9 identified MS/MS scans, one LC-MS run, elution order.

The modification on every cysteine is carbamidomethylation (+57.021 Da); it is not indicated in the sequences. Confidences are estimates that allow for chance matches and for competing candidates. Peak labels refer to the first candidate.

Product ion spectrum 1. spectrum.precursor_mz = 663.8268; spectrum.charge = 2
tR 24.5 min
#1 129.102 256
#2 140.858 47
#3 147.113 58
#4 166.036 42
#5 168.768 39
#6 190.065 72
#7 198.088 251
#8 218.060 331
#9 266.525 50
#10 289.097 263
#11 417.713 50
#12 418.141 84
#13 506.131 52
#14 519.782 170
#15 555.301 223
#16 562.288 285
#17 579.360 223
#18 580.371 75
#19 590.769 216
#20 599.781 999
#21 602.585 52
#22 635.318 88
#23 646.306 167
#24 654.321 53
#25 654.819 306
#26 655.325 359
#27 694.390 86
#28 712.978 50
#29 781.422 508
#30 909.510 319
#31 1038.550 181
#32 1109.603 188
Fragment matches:
| m/z | ion |
|---|---|
| 147.113 | y1+ +K |
| 579.360 | y4+ +YIR |
| 694.390 | y5+ +D |
| 781.422 | y6+ +S |
| 909.510 | y7+ +K |
| 1038.550 | y8+ +E |
| 519.782 | y8++ |
| 1109.603 | y9+ +A |
| 555.301 | y9++ |
| 635.318 | y10++ +C |
| 218.060 | b2+ +GC |
| 289.097 | b3+ +A |
| 418.141 | b4+ +E |
| 590.769 | b10++ |
| 129.102 | y1-H2O+ |
| 190.065 | a2+ |
| 654.819 | prec-H2O++ |
| 655.325 | prec-H2O++ M+1 |
Peptide matches:
1) GCAEKSDYIRK	99%
Chemical formula: C55H91N17O19S
Calculated monoisotopic mass: 1325.6398 Da
Protein match: Mesencephalic astrocyte-derived neurotrophic factor (MANF, P55145)

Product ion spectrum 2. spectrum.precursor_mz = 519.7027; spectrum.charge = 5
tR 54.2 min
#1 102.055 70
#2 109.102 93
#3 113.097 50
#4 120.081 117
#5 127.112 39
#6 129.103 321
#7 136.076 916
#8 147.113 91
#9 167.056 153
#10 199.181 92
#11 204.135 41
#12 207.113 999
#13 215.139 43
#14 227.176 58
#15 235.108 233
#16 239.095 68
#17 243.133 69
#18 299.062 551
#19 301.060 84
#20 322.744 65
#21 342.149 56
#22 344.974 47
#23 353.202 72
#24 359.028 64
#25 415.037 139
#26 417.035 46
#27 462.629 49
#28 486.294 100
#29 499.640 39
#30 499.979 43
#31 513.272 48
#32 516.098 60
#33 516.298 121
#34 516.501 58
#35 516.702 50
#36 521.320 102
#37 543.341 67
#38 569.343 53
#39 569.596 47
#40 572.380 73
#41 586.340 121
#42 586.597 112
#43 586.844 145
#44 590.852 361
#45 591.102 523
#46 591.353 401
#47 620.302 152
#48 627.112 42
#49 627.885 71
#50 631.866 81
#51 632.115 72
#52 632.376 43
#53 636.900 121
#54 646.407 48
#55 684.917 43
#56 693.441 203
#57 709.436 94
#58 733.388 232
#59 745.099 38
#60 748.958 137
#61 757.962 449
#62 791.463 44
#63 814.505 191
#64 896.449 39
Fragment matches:
| m/z | ion |
|---|---|
| 147.113 | y1+ +K |
| 322.744 | y5++ |
| 572.380 | y9++ |
| 636.900 | y10++ +E |
| 693.441 | y11++ +L |
| 462.629 | y11+++ |
| 757.962 | y12++ +E |
| 814.505 | y13++ +I |
| 543.341 | y13+++ |
| 709.436 | y17+++ |
| 235.108 | b2+ +AY |
| 129.103 | y1-H2O+ |
| 748.958 | y12-H2O++ |
| 207.113 | a2+ |
| 516.098 | prec-H2O^5 |
| 516.298 | prec-NH3^5 |
| 199.181 | internal II-CO |
| 215.139 | internal IE-CO |
| 227.176 | internal II |
| 243.133 | internal IE |
| 102.055 | immonium E |
| 120.081 | immonium F |
| 136.076 | immonium Y |
| 516.501 | prec-NH3^5 M+1 |
| 516.702 | prec-NH3^5 M+2 |
Peptide matches:
1) AYSFKEQIIELELKEEIKKKK	90%
Chemical formula: C120H200N28O35
Calculated monoisotopic mass: 2593.4731 Da
Protein match: Stalled ribosome sensor GCN1 (GCN1, Q92616)

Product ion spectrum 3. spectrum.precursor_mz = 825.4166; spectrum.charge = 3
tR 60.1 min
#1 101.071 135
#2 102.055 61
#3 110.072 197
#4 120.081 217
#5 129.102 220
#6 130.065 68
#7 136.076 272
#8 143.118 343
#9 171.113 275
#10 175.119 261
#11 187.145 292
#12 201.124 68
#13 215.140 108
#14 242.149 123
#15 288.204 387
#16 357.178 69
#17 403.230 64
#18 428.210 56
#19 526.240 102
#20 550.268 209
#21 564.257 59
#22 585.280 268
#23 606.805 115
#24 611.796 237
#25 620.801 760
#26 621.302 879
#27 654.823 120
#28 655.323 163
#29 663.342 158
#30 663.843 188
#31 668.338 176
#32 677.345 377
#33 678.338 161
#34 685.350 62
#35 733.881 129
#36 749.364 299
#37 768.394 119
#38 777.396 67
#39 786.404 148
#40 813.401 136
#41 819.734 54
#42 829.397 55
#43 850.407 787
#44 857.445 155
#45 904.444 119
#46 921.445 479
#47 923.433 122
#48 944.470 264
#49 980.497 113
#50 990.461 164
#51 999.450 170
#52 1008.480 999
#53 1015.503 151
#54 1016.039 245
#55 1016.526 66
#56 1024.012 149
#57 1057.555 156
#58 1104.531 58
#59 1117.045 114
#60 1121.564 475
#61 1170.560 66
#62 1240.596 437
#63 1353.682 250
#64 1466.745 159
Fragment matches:
| m/z | ion |
|---|---|
| 175.119 | y1+ +R |
| 288.204 | y2+ +L |
| 403.230 | y3+ +D |
| 550.268 | y4+ +M[+15.9949] |
| 621.302 | y5+ +A |
| 749.364 | y6+ +Q |
| 850.407 | y7+ +T |
| 921.445 | y8+ +A |
| 1008.480 | y9+ +S |
| 1121.564 | y10+ +L |
| 980.497 | y18++ |
| 1024.012 | y19++ +S |
| 1117.045 | y21++ +DA |
| 171.113 | b2+ +GL |
| 242.149 | b3+ +A |
| 357.178 | b4+ +D |
| 428.210 | b5+ +A |
| 585.280 | b12++ |
| 1240.596 | b13+ +A |
| 620.801 | b13++ |
| 1353.682 | b14+ +L |
| 677.345 | b14++ |
| 1466.745 | b15+ +L |
| 733.881 | b15++ |
| 777.396 | b16++ +S |
| 857.445 | y8-CH4SO+ |
| 990.461 | y9-H2O+ |
| 1104.531 | y10-NH3+ |
| 1015.503 | y19-NH3++ |
| 923.433 | b10-NH3+ |
| 611.796 | b13-H2O++ |
| 668.338 | b14-H2O++ |
| 768.394 | b16-H2O++ |
| 143.118 | a2+ |
| 819.734 | prec-NH3+++ |
| 201.124 | internal LS |
| 101.071 | immonium Q |
Peptide matches:
1) GLADASGPRDTQALLSATQAM[+15.9949]DLR	99%
Chemical formula: C101H172N32O38S
Calculated monoisotopic mass: 2473.2231 Da
Protein match: Solute carrier family 26 member 6 (SLC26A6, Q9BXS9)

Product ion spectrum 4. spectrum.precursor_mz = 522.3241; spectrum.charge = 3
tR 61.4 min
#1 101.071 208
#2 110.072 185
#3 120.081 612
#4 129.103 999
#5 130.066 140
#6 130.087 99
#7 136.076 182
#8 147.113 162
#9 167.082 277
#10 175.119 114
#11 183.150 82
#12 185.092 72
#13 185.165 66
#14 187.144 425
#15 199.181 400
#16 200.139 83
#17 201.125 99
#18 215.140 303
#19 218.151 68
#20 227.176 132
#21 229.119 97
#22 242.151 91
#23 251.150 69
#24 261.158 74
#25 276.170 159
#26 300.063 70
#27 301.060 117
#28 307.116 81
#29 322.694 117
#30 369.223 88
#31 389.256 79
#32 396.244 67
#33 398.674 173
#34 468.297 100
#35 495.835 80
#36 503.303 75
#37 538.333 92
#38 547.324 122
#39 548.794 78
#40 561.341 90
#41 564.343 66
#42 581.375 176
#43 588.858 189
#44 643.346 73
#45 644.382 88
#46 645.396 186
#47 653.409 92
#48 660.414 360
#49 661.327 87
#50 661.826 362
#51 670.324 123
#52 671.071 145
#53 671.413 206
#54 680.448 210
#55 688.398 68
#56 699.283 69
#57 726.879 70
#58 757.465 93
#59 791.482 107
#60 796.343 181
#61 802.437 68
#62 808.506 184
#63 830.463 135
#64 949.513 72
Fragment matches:
| m/z | ion |
|---|---|
| 147.113 | y1+ +K |
| 218.151 | y2+ +A |
| 468.297 | y4+ +HL |
| 581.375 | y5+ +I |
| 680.448 | y6+ +V |
| 808.506 | y7+ +Q |
| 538.333 | y10++ +GPI |
| 588.858 | y11++ +T |
| 645.396 | y12++ +L |
| 276.170 | b2+ +FK |
| 389.256 | b3+ +L |
| 547.324 | b5+ +TG |
| 644.382 | b6+ +P |
| 322.694 | b6++ |
| 757.465 | b7+ +I |
| 129.103 | y1-H2O+ |
| 130.087 | y1-NH3+ |
| 200.139 | y2-H2O+ |
| 201.125 | y2-NH3+ |
| 564.343 | y5-NH3+ |
| 791.482 | y7-NH3+ |
| 396.244 | y7-NH3++ |
| 101.071 | immonium Q |
| 110.072 | immonium H |
| 120.081 | immonium F |
Peptide matches:
1) FKLTGPIQVIHLAK	99%
Chemical formula: C75H125N19O17
Calculated monoisotopic mass: 1563.9501 Da
Protein match: FYN-binding protein 1 (FYB1, O15117)

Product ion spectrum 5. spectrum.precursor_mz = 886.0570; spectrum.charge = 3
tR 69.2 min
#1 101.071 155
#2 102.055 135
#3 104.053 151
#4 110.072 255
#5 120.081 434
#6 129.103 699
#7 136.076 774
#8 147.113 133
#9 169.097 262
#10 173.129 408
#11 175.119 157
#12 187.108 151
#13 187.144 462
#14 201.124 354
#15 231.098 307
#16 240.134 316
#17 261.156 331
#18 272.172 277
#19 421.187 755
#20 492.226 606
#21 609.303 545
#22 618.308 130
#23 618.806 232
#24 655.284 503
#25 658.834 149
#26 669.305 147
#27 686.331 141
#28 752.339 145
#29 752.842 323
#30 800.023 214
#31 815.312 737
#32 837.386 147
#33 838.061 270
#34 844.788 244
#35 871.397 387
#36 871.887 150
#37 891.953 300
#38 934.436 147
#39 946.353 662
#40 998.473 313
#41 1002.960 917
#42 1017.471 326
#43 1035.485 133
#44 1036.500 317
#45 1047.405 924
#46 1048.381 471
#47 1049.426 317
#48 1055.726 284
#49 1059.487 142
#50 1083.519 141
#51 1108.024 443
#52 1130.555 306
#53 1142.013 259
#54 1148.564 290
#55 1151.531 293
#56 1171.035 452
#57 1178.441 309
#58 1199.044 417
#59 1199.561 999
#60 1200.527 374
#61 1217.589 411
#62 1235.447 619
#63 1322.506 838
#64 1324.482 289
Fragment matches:
| m/z | ion |
|---|---|
| 147.113 | y1+ +K |
| 261.156 | y2+ +N |
| 421.187 | y3+ +C |
| 492.226 | y4+ +A |
| 655.284 | y5+ +Y |
| 815.312 | y6+ +C |
| 946.353 | y7+ +M |
| 1047.405 | y8+ +T |
| 1178.441 | y9+ +M |
| 1235.447 | y10+ +G |
| 1322.506 | y11+ +S |
| 686.331 | b6+ |
| 934.436 | b8+ +FT |
| 1035.485 | b9+ +T |
| 1148.564 | b10+ +I |
| 618.308 | b11++ +S |
| 129.103 | y1-H2O+ |
| 669.305 | b6-NH3+ |
| 1017.471 | b9-H2O+ |
| 1130.555 | b10-H2O+ |
| 1217.589 | b11-H2O+ |
| 609.303 | b11-H2O++ |
| 658.834 | b12-H2O++ |
| 169.097 | internal SV-H2O |
| 173.129 | internal IS-CO |
| 187.108 | internal SV |
| 201.124 | internal IS |
| 104.053 | immonium M |
| 110.072 | immonium H |
| 120.081 | immonium F |
| 136.076 | immonium Y |
Peptide matches:
1) YTNGHLFTTISVSGMTMCYACNK	99%
Chemical formula: C113H174N30O36S4
Calculated monoisotopic mass: 2655.1590 Da
Protein match: Rho guanine nucleotide exchange factor 2 (ARHGEF2, Q92974)

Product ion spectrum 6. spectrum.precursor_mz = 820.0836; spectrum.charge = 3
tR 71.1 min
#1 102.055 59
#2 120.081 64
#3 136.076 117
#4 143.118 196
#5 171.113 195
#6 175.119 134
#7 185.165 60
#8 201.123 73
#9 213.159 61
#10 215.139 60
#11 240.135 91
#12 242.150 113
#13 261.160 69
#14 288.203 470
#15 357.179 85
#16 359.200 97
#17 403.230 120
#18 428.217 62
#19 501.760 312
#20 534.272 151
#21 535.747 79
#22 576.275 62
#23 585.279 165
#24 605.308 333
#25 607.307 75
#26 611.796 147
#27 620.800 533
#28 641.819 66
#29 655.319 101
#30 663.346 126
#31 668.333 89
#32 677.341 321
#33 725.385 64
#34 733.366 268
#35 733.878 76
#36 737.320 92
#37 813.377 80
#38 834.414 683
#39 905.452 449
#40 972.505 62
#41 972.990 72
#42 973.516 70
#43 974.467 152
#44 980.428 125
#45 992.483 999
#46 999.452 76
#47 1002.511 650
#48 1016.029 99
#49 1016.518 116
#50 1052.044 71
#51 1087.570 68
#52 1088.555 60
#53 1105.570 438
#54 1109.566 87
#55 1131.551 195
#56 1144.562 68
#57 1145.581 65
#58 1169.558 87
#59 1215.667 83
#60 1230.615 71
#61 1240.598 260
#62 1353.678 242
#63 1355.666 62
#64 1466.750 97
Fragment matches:
| m/z | ion |
|---|---|
| 175.119 | y1+ +R |
| 288.203 | y2+ +L |
| 403.230 | y3+ +D |
| 534.272 | y4+ +M |
| 605.308 | y5+ +A |
| 733.366 | y6+ +Q |
| 834.414 | y7+ +T |
| 905.452 | y8+ +A |
| 992.483 | y9+ +S |
| 1105.570 | y10+ +L |
| 972.505 | y18++ |
| 1016.029 | y19++ +S |
| 1144.562 | y22++ +ADA |
| 171.113 | b2+ +GL |
| 242.150 | b3+ +A |
| 357.179 | b4+ +D |
| 428.217 | b5+ +A |
| 1169.558 | b12+ |
| 585.279 | b12++ |
| 1240.598 | b13+ +A |
| 620.800 | b13++ |
| 1353.678 | b14+ +L |
| 677.341 | b14++ |
| 1466.750 | b15+ +L |
| 733.878 | b15++ |
| 974.467 | y9-H2O+ |
| 1087.570 | y10-H2O+ |
| 576.275 | b12-H2O++ |
| 611.796 | b13-H2O++ |
| 668.333 | b14-H2O++ |
| 143.118 | a2+ |
| 201.123 | internal LS |
Peptide matches:
1) GLADASGPRDTQALLSATQAMDLR	99%
Chemical formula: C101H172N32O37S
Calculated monoisotopic mass: 2457.2282 Da
Protein match: Solute carrier family 26 member 6 (SLC26A6, Q9BXS9)

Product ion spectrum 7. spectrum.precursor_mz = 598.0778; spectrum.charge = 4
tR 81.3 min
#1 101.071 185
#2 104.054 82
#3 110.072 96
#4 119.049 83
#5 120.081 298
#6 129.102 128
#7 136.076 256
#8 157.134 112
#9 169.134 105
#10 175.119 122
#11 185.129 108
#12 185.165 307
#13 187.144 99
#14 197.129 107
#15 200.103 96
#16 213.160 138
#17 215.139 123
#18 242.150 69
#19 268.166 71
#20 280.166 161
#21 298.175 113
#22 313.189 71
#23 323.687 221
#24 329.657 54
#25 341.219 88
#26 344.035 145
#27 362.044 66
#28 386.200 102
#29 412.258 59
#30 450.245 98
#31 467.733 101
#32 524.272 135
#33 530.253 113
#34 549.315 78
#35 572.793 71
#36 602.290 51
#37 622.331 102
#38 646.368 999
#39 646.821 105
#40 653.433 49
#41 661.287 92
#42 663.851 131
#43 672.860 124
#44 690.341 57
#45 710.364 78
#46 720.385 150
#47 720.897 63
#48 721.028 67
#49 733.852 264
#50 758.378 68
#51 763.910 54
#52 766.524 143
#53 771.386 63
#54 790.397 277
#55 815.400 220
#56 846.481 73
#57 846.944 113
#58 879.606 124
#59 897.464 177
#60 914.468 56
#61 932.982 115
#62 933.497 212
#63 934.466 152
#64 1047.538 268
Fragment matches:
| m/z | ion |
|---|---|
| 175.119 | y1+ +R |
| 530.253 | y4+ +SMH |
| 661.287 | y5+ +M |
| 646.821 | y12++ |
| 690.341 | y13++ +S |
| 733.852 | y14++ +S |
| 790.397 | y15++ +L |
| 846.944 | y16++ +L |
| 897.464 | y17++ +T |
| 932.982 | y18++ +A |
| 622.331 | y18+++ |
| 213.160 | b2+ +VL |
| 341.219 | b3+ +Q |
| 412.258 | b4+ +A |
| 185.165 | a2+ |
| 242.150 | internal GAL |
| 313.189 | internal LQA |
| 101.071 | immonium Q |
| 104.054 | immonium M |
| 110.072 | immonium H |
Peptide matches:
1) VLQALATLLSSPHGGALVMSMHR	99%
Chemical formula: C104H177N31O29S2
Calculated monoisotopic mass: 2388.2770 Da
Protein match: Integrator complex subunit 1 (INTS1, Q8N201)

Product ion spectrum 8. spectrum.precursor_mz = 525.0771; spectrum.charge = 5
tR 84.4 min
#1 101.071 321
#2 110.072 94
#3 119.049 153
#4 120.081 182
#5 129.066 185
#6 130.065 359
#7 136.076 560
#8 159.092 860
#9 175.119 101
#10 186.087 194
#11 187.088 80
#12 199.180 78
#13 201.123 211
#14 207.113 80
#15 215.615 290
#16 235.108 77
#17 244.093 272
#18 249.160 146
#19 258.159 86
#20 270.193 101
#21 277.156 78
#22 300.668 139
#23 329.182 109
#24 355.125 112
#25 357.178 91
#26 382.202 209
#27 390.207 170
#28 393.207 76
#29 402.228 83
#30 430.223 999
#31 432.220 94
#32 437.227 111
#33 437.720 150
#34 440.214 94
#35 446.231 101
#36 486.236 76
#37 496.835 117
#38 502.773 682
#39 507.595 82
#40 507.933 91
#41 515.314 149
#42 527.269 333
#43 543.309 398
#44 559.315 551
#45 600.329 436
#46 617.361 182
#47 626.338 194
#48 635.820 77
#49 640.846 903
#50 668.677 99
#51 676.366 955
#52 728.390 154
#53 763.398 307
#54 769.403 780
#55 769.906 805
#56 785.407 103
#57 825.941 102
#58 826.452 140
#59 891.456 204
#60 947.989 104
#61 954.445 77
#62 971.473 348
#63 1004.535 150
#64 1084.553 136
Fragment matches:
| m/z | ion |
|---|---|
| 175.119 | y1+ +R |
| 390.207 | y3+ +SQ |
| 527.269 | y4+ +H |
| 626.338 | y5+ +V |
| 763.398 | y6+ +H |
| 382.202 | y6++ |
| 891.456 | y7+ +Q |
| 446.231 | y7++ |
| 1004.535 | y8+ +L |
| 502.773 | y8++ |
| 559.315 | y9++ +I |
| 640.846 | y10++ +Y |
| 676.366 | y11++ +A |
| 769.403 | y12++ +W |
| 825.941 | y13++ +I |
| 270.193 | b2+ +RL |
| 430.223 | b3+ +C |
| 215.615 | b3++ |
| 543.309 | b4+ +L |
| 600.329 | b5+ +G |
| 300.668 | b5++ |
| 728.390 | b6+ +Q |
| 785.407 | b7+ +G |
| 393.207 | b7++ |
| 971.473 | b9+ +AD |
| 486.236 | b9++ |
| 1084.553 | b10+ +I |
| 635.820 | b11++ +W |
| 437.227 | y7-H2O++ |
| 437.720 | y7-NH3++ |
| 954.445 | b9-NH3+ |
| 402.228 | a3+ |
| 515.314 | a4+ |
| 129.066 | internal GA |
| 186.087 | internal GQ |
| 207.113 | internal AY-CO |
| 235.108 | internal AY |
| 244.093 | internal GAD |
| 249.160 | internal YI-CO |
| 277.156 | internal YI |
| 357.178 | internal GADI |
| 101.071 | immonium Q |
| 110.072 | immonium H |
| 136.076 | immonium Y |
| 159.092 | immonium W |
| 769.906 | y12++ M+1 |
Peptide matches:
1) RLCLGQGADIWAYILQHVHSQR	99%
Chemical formula: C116H181N37O31S
Calculated monoisotopic mass: 2620.3445 Da
Protein match: HAUS augmin-like complex subunit 5 (HAUS5, O94927)

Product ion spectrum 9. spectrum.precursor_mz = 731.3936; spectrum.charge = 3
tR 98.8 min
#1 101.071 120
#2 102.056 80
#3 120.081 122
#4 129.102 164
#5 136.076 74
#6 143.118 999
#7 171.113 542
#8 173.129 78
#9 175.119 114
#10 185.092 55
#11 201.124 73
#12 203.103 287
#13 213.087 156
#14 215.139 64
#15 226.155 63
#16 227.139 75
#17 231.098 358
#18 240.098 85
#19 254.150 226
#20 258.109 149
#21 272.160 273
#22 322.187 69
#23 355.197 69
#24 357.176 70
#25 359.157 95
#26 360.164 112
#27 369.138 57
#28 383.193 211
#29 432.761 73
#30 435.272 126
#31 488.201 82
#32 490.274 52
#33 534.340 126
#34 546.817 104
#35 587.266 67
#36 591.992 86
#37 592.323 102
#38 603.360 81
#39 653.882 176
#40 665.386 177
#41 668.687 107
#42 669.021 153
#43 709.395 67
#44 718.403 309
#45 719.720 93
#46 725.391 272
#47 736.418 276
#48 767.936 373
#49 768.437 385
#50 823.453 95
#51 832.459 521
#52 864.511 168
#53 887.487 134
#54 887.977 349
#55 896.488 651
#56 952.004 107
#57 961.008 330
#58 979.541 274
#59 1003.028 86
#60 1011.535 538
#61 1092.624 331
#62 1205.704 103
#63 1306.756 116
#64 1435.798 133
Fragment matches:
| m/z | ion |
|---|---|
| 175.119 | y1+ +R |
| 322.187 | y2+ +F |
| 435.272 | y3+ +L |
| 534.340 | y4+ +V |
| 665.386 | y5+ +M |
| 736.418 | y6+ +A |
| 864.511 | y7+ +K |
| 432.761 | y7++ |
| 979.541 | y8+ +D |
| 490.274 | y8++ |
| 1092.624 | y9+ +L |
| 546.817 | y9++ |
| 1205.704 | y10+ +I |
| 603.360 | y10++ |
| 1306.756 | y11+ +T |
| 653.882 | y11++ |
| 1435.798 | y12+ +E |
| 718.403 | y12++ |
| 767.936 | y13++ +V |
| 832.459 | y14++ +E |
| 896.488 | y15++ +Q |
| 961.008 | y16++ +E |
| 1011.535 | y17++ +T |
| 171.113 | b2+ +GL |
| 272.160 | b3+ +T |
| 709.395 | y12-H2O++ |
| 823.453 | y14-H2O++ |
| 887.487 | y15-H2O++ |
| 887.977 | y15-NH3++ |
| 952.004 | y16-H2O++ |
| 1003.028 | y17-NH3++ |
| 254.150 | b3-H2O+ |
| 383.193 | b4-H2O+ |
| 143.118 | a2+ |
| 725.391 | prec-H2O+++ |
| 203.103 | internal TE-CO |
| 213.087 | internal TE-H2O |
| 215.139 | internal LT |
| 231.098 | internal TE |
| 240.098 | internal EQ-H2O |
| 258.109 | internal EQ |
| 357.176 | internal QEV |
| 359.157 | internal TEQ |
| 488.201 | internal TEQE |
| 101.071 | immonium Q |
| 102.056 | immonium E |
| 120.081 | immonium F |
| 768.437 | y13++ M+1 |
Peptide matches:
1) GLTEQEVETILDKAMVLFR	99%
Chemical formula: C97H162N24O31S
Calculated monoisotopic mass: 2191.1559 Da
Protein match: Cullin-3 (CUL3, Q13618)

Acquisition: Sample: Homo sapiens. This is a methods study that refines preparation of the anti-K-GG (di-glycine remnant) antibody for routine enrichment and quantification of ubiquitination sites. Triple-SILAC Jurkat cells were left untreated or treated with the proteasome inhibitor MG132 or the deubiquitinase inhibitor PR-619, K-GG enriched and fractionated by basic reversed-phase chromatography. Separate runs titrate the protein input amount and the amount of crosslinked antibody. Recorded for this sample: extract: K-GG peptide immunoprecipitation; treatment: none. Enzymatic digestion was performed using trypsin. Peptides were fragmented with HCD.